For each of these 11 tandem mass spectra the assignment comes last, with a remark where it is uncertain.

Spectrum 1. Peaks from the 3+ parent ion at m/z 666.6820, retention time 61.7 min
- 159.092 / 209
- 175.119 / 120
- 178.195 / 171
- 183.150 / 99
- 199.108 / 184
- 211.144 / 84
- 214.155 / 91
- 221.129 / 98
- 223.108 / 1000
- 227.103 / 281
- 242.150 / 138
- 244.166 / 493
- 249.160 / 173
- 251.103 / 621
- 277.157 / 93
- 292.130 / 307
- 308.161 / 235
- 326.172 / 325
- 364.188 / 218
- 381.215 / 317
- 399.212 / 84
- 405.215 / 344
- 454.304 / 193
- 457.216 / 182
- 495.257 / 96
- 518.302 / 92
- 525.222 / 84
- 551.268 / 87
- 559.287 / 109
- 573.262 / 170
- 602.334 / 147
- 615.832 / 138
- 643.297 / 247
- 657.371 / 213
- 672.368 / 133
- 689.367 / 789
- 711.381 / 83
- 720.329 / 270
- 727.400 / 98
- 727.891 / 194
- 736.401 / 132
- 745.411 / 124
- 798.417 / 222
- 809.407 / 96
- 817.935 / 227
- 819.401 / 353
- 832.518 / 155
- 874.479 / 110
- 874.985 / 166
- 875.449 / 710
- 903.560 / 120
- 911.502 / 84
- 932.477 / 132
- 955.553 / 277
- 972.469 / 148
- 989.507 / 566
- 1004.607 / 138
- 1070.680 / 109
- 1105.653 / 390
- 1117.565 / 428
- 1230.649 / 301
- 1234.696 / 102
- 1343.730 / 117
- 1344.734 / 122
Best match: SYLYQILQGIVFC[+71.0371]HSR - fairly high, 90%
Elemental formula: C92H140N24O24S
Explained peaks: 175.119 is y1, 399.212 is y3, 573.262 is y4, 720.329 is y5, 819.401 is y6, 932.477 is y7, 989.507 is y8, 495.257 is y8++, 1117.565 is y9, 559.287 is y9++, 1230.649 is y10, 615.832 is y10++, 1343.730 is y11, 672.368 is y11++, 736.401 is y12++, 817.935 is y13++, 874.479 is y14++, 251.103 is b2, 364.188 is b3, 972.469 is y8-NH3, 727.400 is y12-H2O++, 727.891 is y12-NH3++, 809.407 is y13-NH3++, 223.108 is a2, 214.155 is internal QI-CO, 242.150 is internal QI, 249.160 is internal YL-CO, 277.157 is internal YL, 292.130 is internal YQ, 405.215 is internal LYQ, 518.302 is internal LYQI, 874.985 is y14++ iso1, 1344.734 is y11 iso1

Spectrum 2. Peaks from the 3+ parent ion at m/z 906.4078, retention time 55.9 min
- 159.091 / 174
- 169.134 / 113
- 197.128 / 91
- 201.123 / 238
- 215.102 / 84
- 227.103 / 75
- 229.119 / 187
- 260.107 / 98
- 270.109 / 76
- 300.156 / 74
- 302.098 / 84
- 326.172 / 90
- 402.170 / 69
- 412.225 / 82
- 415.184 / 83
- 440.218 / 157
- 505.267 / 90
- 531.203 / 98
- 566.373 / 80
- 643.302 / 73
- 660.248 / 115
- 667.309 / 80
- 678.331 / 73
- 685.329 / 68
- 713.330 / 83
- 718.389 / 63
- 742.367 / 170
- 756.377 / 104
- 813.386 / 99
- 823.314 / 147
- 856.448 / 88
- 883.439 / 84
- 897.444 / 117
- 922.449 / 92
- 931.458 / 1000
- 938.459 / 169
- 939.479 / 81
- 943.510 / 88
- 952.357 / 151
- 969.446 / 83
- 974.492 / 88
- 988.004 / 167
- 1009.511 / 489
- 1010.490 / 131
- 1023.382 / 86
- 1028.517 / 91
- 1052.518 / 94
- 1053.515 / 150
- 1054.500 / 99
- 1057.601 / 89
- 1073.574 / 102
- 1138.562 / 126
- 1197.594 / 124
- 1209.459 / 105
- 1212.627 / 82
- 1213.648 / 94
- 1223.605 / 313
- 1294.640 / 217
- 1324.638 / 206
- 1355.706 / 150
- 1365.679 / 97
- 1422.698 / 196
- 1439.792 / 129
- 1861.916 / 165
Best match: [+57.0215]-SEQEEYEAEGIAWEPVQYFNNK - low, 60%; else SE[+57.0215]QEEYEAEGIAWEPVQYFNNK - very low, 10%; else none of these - very low, 30%
Localization is not certain.
Explained peaks, taking the likeliest candidate: 685.329 is y5, 813.386 is y6, 1009.511 is y8, 505.267 is y8++, 1138.562 is y9, 1324.638 is y10, 883.439 is y15++, 531.203 is b4, 660.248 is b5, 823.314 is b6, 952.357 is b7, 1023.382 is b8, 1209.459 is b10, 300.156 is internal EGI, 326.172 is internal EPV, 159.091 is imm. W

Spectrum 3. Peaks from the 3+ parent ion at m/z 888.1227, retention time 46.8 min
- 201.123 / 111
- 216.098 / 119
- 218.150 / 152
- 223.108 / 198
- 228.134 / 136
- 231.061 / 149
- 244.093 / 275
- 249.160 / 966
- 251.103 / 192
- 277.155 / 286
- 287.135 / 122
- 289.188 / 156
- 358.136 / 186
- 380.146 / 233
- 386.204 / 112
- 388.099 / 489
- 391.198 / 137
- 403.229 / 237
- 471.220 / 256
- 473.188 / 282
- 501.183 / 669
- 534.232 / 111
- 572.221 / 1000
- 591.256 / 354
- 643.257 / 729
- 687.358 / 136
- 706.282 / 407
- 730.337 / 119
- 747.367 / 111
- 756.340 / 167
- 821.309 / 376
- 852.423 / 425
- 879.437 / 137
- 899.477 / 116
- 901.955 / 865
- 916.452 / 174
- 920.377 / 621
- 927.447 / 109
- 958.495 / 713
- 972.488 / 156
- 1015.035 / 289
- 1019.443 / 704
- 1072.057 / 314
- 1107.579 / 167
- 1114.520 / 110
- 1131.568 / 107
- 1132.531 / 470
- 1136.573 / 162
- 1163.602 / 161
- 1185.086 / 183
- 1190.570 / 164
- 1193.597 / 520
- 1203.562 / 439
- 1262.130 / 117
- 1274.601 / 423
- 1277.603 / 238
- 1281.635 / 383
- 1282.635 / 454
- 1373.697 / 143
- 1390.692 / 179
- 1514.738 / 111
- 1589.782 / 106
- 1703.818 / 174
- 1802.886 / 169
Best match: YINENLIVNTDELGRDC[+71.0371]LINAAK - medium, 65%; else none of these - very low, 35%
Explained peaks: 218.150 is y2, 289.188 is y3, 403.229 is y4, 1373.697 is y12, 687.358 is y12++, 1589.782 is y14, 1703.818 is y15, 852.423 is y15++, 1802.886 is y16, 901.955 is y16++, 958.495 is y17++, 1015.035 is y18++, 1072.057 is y19++, 1136.573 is y20++, 1193.597 is y21++, 277.155 is b2, 391.198 is b3, 747.367 is b6, 201.123 is y2-NH3, 386.204 is y4-NH3, 1185.086 is y21-NH3++, 730.337 is b6-NH3, 1514.738 is b13-NH3, 249.160 is a2, 358.136 is internal NEN, 471.220 is internal INEN

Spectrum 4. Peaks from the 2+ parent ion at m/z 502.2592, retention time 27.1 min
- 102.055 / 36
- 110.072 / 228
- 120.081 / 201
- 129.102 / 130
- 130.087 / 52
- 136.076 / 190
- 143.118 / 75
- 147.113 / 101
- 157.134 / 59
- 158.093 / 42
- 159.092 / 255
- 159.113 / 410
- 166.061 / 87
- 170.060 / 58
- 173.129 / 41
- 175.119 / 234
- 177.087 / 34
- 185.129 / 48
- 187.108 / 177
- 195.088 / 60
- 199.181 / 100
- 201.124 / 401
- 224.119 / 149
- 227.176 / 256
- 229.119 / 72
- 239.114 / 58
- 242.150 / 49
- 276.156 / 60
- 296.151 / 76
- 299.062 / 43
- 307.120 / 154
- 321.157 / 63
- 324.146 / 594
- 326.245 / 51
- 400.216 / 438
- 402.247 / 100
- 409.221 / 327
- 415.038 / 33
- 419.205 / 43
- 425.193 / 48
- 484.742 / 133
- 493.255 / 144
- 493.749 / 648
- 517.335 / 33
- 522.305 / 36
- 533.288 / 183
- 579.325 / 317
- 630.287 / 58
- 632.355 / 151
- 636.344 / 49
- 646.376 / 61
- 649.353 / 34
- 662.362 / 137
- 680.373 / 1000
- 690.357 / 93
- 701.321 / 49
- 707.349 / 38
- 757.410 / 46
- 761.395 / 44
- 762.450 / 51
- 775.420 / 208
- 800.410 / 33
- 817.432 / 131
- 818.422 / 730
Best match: WHTGALYR - high, 99%
Elemental formula: C47H66N14O11 | Peptide ends: one end was not made by the enzyme
Explained peaks: 175.119 is y1, 522.305 is y4, 579.325 is y5, 680.373 is y6, 817.432 is y7, 409.221 is y7++, 324.146 is b2, 425.193 is b3, 158.093 is y1-NH3, 321.157 is y2-NH3, 662.362 is y6-H2O, 800.410 is y7-NH3, 400.216 is y7-H2O++, 296.151 is a2, 493.255 is prec-H2O++, 493.749 is prec-NH3++, 157.134 is internal AL-CO, 185.129 is internal AL, 239.114 is internal HT, 242.150 is internal GAL, 110.072 is imm. H, 136.076 is imm. Y, 159.092 is imm. W

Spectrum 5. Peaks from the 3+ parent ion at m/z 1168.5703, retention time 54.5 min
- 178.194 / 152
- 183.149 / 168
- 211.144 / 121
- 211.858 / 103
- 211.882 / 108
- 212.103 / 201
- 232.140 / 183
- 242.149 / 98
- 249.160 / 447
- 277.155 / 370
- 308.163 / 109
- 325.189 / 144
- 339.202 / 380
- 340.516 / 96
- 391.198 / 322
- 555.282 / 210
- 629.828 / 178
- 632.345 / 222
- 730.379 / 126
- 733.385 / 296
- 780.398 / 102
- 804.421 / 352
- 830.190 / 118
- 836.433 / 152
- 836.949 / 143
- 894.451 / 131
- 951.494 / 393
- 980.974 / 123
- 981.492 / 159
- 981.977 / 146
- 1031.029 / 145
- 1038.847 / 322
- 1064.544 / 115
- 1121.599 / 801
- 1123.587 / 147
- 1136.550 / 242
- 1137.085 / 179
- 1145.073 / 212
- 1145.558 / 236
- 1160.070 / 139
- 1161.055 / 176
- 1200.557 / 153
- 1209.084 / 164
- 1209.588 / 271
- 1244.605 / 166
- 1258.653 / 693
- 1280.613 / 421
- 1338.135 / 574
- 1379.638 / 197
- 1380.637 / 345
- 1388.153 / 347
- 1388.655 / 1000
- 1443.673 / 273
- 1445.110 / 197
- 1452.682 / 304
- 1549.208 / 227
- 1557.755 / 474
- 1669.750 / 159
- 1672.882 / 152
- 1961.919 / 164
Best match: unidentified

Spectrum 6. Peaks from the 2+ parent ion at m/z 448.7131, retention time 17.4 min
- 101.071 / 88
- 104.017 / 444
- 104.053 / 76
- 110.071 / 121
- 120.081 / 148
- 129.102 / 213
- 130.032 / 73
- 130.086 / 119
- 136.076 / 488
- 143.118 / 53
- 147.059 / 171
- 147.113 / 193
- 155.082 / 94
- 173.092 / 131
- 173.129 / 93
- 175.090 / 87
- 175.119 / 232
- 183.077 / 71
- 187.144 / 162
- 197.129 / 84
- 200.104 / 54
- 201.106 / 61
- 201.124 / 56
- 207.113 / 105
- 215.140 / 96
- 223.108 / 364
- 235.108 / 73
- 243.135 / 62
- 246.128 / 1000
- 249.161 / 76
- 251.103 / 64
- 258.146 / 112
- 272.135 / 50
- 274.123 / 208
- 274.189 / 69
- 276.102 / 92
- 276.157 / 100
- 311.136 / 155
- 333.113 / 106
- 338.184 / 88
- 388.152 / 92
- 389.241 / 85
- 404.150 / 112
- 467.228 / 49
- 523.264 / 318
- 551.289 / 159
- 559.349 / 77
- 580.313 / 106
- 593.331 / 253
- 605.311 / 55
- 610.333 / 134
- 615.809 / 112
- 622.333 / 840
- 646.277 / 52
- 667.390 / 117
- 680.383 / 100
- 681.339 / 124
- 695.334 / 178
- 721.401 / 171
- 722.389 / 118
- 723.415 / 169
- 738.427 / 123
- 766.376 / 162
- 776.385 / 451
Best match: C[+71.0371]EGFLEK - low, 40%; else none of these - low, 60%
Explained peaks: 147.113 is y1, 276.157 is y2, 389.241 is y3, 593.331 is y5, 129.102 is y1-H2O, 130.086 is y1-NH3, 258.146 is y2-H2O, 147.059 is a1, 276.102 is a2, 120.081 is imm. F

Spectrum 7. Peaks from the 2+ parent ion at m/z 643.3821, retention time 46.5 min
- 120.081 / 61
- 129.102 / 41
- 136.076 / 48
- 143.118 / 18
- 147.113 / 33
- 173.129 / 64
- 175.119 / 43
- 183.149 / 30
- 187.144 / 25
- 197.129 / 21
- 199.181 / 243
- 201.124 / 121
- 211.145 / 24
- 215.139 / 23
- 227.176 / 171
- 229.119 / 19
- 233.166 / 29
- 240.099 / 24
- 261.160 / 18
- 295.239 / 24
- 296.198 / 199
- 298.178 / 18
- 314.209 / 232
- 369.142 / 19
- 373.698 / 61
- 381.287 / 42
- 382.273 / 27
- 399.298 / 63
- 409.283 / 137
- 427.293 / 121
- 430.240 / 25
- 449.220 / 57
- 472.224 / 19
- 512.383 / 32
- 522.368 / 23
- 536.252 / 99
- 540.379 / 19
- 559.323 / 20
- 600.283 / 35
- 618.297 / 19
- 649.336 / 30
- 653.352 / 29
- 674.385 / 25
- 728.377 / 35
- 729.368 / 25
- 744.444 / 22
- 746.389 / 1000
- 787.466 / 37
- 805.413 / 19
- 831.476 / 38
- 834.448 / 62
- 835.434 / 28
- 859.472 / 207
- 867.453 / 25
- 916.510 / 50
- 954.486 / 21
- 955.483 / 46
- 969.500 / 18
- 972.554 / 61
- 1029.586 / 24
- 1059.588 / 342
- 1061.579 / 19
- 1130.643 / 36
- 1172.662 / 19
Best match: LLSLLPLSC[+71.0371]QK - medium, 75%; else none of these - very low, 25%
Explained peaks: 147.113 is y1, 449.220 is y3, 536.252 is y4, 649.336 is y5, 746.389 is y6, 373.698 is y6++, 859.472 is y7, 430.240 is y7++, 972.554 is y8, 1059.588 is y9, 227.176 is b2, 314.209 is b3, 427.293 is b4, 540.379 is b5, 129.102 is y1-H2O, 728.377 is y6-H2O, 729.368 is y6-NH3, 296.198 is b3-H2O, 409.283 is b4-H2O, 522.368 is b5-H2O, 199.181 is a2, 399.298 is a4, 512.383 is a5, 173.129 is internal LS-CO, 183.149 is internal LP-CO, 201.124 is internal LS, 211.145 is internal LP, 298.178 is internal PLS, 472.224 is internal PLSC[+71.0371], 600.283 is internal PLSC[+71.0371]Q

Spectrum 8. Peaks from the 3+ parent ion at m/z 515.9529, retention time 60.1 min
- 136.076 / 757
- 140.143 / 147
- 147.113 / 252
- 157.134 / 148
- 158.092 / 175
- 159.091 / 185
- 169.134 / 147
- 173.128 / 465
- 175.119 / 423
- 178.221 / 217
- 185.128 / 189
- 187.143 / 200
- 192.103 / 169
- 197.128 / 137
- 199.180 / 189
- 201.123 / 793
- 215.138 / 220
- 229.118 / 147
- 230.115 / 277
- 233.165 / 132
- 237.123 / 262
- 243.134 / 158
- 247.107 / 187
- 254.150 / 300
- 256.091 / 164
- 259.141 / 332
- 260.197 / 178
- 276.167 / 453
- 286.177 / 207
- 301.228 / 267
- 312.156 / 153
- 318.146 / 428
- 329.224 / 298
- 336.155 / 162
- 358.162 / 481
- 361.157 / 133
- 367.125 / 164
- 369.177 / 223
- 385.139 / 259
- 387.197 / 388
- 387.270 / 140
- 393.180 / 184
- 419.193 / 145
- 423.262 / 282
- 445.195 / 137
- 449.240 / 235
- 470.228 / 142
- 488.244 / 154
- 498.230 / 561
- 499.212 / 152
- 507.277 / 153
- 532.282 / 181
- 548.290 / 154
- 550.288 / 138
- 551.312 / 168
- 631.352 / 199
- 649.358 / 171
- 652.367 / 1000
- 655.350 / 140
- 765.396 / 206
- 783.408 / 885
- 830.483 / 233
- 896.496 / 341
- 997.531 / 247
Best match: YTALVTLMTQYIK isolated at M+1 - high, 99%
Elemental formula: C72H117N15O20S
Explained peaks: 147.113 is y1, 260.197 is y2, 423.262 is y3, 551.312 is y4, 276.167 is y4++, 652.367 is y5, 783.408 is y6, 896.496 is y7, 997.531 is y8, 336.155 is b3, 449.240 is b4, 649.358 is b6, 765.396 is y6-H2O, 247.107 is b2-H2O, 318.146 is b3-H2O, 631.352 is b6-H2O, 237.123 is a2, 286.177 is internal TAL, 361.157 is internal MTQ, 393.180 is internal TQY, 136.076 is imm. Y

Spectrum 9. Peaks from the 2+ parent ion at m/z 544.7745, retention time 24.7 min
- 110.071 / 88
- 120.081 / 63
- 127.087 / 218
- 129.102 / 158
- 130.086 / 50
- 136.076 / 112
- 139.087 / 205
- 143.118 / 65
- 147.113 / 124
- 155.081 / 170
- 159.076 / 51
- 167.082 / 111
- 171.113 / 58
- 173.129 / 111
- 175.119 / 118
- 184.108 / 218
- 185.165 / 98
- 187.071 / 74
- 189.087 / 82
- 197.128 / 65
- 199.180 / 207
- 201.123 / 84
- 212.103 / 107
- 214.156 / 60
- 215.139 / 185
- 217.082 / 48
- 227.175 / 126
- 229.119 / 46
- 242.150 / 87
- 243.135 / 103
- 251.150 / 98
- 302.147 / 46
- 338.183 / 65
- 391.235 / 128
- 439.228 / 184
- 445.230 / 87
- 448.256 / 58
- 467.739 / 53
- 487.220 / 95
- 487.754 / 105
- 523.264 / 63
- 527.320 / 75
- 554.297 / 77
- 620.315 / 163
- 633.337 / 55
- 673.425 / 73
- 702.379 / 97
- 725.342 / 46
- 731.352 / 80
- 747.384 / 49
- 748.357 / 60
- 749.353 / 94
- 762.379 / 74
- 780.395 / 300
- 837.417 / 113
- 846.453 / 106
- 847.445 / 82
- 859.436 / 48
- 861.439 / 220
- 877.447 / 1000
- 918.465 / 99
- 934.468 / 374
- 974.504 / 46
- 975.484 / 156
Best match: [+57.0215]-GPPPEYPFK - fairly high, 85%; else none of these - very low, 15%
Elemental formula: C53H73N11O14
Explained peaks: 147.113 is y1, 391.235 is y3, 554.297 is y4, 780.395 is y6, 877.447 is y7, 439.228 is y7++, 974.504 is y8, 487.754 is y8++, 212.103 is b2, 129.102 is y1-H2O, 130.086 is y1-NH3, 762.379 is y6-H2O, 859.436 is y7-H2O, 184.108 is a2, 487.220 is internal PPEY, 120.081 is imm. F, 136.076 is imm. Y

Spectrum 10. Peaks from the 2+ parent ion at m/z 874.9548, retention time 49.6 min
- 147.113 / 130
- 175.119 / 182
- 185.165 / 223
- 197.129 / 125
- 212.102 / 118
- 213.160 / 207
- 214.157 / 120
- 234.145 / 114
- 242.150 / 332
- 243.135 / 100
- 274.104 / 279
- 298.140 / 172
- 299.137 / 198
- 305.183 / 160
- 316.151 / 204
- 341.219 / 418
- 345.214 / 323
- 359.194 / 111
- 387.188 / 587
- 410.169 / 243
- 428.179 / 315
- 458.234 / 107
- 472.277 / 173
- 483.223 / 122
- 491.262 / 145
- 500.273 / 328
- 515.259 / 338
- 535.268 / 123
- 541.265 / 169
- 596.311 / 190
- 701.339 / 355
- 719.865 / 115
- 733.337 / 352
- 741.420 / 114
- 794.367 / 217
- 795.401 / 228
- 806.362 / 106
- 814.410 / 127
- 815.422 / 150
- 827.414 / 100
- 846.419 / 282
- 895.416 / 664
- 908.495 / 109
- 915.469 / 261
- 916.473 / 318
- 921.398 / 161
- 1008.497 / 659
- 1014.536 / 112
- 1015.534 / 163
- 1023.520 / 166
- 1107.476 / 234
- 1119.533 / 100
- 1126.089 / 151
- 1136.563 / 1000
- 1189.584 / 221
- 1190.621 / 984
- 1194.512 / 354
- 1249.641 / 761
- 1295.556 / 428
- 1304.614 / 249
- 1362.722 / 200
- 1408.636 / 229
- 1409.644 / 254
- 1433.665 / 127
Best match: ISDALLQLTC[+57.0215]VSC[+71.0371]VR - medium, 70%; else none of these - very low, 30%
Explained peaks: 175.119 is y1, 535.268 is y4, 794.367 is y6, 895.416 is y7, 1008.497 is y8, 1136.563 is y9, 1249.641 is y10, 1362.722 is y11, 316.151 is b3, 387.188 is b4, 500.273 is b5, 741.420 is b7, 1119.533 is y9-NH3, 298.140 is b3-H2O, 359.194 is a4, 472.277 is a5, 274.104 is internal SDA

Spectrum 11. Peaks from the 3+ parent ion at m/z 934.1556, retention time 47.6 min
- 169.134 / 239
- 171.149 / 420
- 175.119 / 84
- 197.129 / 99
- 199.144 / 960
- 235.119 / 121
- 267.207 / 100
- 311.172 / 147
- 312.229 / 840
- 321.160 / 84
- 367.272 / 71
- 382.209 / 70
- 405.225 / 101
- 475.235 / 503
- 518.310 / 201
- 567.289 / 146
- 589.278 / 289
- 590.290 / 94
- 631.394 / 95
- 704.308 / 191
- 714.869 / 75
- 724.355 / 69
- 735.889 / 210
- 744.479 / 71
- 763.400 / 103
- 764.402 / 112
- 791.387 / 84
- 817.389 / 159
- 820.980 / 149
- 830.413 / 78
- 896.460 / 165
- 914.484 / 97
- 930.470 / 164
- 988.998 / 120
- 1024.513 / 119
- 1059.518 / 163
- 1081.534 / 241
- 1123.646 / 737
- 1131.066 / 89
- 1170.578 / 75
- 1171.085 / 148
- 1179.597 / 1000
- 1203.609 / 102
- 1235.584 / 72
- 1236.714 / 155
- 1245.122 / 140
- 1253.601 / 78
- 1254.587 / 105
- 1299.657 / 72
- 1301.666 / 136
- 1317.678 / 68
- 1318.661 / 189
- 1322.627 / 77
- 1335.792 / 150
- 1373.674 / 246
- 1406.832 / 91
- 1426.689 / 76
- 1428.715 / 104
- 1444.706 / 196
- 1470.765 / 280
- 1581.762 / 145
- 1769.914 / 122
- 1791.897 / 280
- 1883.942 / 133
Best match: VVLMPVNAGQPLHASNIELLDNPGC[+71.0371]K - medium, 75%; else none of these - very low, 25%
Explained peaks: 321.160 is y2, 475.235 is y4, 589.278 is y5, 704.308 is y6, 817.389 is y7, 930.470 is y8, 1059.518 is y9, 1373.674 is y12, 1444.706 is y13, 1581.762 is y14, 791.387 is y14++, 1791.897 is y16, 896.460 is y16++, 988.998 is y18++, 1024.513 is y19++, 1081.534 is y20++, 1131.066 is y21++, 1179.597 is y22++, 1245.122 is y23++, 830.413 is y23+++, 1301.666 is y24++, 199.144 is b2, 312.229 is b3, 1426.689 is y13-H2O, 1170.578 is y22-H2O++, 1171.085 is y22-NH3++, 1203.609 is b23-NH3++, 1318.661 is b25-H2O++, 171.149 is a2, 169.134 is internal PV-CO, 197.129 is internal PV, 311.172 is internal PVN, 382.209 is internal PVNA, 567.289 is internal PVNAGQ

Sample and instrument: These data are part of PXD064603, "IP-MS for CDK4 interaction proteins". The analysed material came from Homo sapiens. Recorded for this sample: strain: HEK-293T; material: cells; genotype: Flag-CDK4 overexpression; treatment: anti-Flag immunoprecipitation; time: 48 h after transfection; extract: Flag M2-agarose pull-down, SDS-PAGE. Digestion protease: trypsin. Instrument = Orbitrap Fusion Lumos; fragmentation = HCD.